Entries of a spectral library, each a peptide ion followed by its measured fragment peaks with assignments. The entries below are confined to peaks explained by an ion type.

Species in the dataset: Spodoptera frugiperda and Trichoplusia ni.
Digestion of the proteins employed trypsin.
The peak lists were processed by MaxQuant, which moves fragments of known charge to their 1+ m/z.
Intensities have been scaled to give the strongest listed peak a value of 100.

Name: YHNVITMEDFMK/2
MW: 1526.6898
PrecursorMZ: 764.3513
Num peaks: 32
110.072 38 imm H
120.081 20 imm F
129.102 15 y1-H2O
130.086 12 y1-NH3
136.076 12 imm Y
147.113 21 y1
186.124 5 internal NV-CO
214.119 9 internal NV
233.096 4 internal TM
252.109 10 internal HN
273.135 26 a2
278.153 13 y2
301.130 100 b2
327.203 5 internal NVI
351.177 5 internal HNV
376.116 5 internal MED
398.145 4 b3-NH3
415.173 32 b3
425.222 15 y3
428.250 4 internal NVIT
477.166 7 internal TMED
486.248 5 a4
514.241 11 b4
540.251 12 y4
627.329 5 b5
669.291 7 y5
800.333 8 y6
901.378 16 y7
1014.463 14 y8
1113.532 7 y9
1227.575 16 y10
1364.634 5 y11
Certainty: almost certain

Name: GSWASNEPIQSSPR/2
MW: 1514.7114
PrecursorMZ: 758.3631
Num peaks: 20
159.092 75 imm W
175.119 15 y1
255.145 5 y2-NH3
272.172 13 y2
274.120 4 internal SW
313.129 32 b3-H2O
331.141 13 b3
339.203 5 internal PIQ
359.204 11 y3
384.165 5 b4-H2O
446.236 16 y4
574.294 14 y5
767.407 4 y7-NH3
784.430 100 y7
895.459 5 y8-H2O
913.473 19 y8
1027.517 26 y9
1096.531 8 y10-H2O
1114.548 58 y10
1185.585 27 y11
Certainty: almost certain

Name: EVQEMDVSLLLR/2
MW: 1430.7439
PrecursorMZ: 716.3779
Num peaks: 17
175.119 62 y1
201.123 91 a2
211.107 37 b2-H2O
229.118 15 b2
288.203 22 y2
339.166 56 b3-H2O
357.177 15 b3
401.288 21 y3
468.208 19 b4-H2O
514.372 17 y4
601.403 79 y5
700.472 81 y6
815.498 100 y7
946.538 95 y8
1075.580 91 y9
1185.627 61 y10-H2O
1203.641 30 y10
Certainty: almost certain

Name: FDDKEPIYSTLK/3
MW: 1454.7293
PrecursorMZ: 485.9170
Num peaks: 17
120.081 100 imm F
129.102 39 y1-H2O
130.086 12 y1-NH3
136.076 35 imm Y
147.113 19 y1
235.107 8 a2
244.129 6 internal DK
260.197 12 y2
263.104 7 b2
361.244 6 y3
448.277 14 y4
488.202 6 internal DDKE
611.340 23 y5
617.255 7 b5-H2O
635.267 10 b5
732.320 10 b6
821.477 15 y7
Certainty: almost certain

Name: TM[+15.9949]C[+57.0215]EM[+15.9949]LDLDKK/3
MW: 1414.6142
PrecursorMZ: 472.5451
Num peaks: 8
129.102 100 y1-H2O
130.086 42 y1-NH3
147.113 57 y1
275.208 35 y2
503.319 18 y4
538.163 12 b4
618.350 23 y5
685.193 11 b5
Certainty: almost certain

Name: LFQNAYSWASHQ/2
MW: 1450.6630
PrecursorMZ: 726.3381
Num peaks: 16
110.072 20 imm H
120.081 100 imm F
136.076 27 imm Y
147.076 6 y1
225.099 13 internal SH
233.165 34 a2
243.110 6 internal QN
261.160 16 b2
276.134 7 internal FQ
284.135 22 y2
371.166 15 y3
442.204 13 y4
628.282 7 y5
715.312 15 y6
878.380 10 y7
1063.460 9 y9
Certainty: almost certain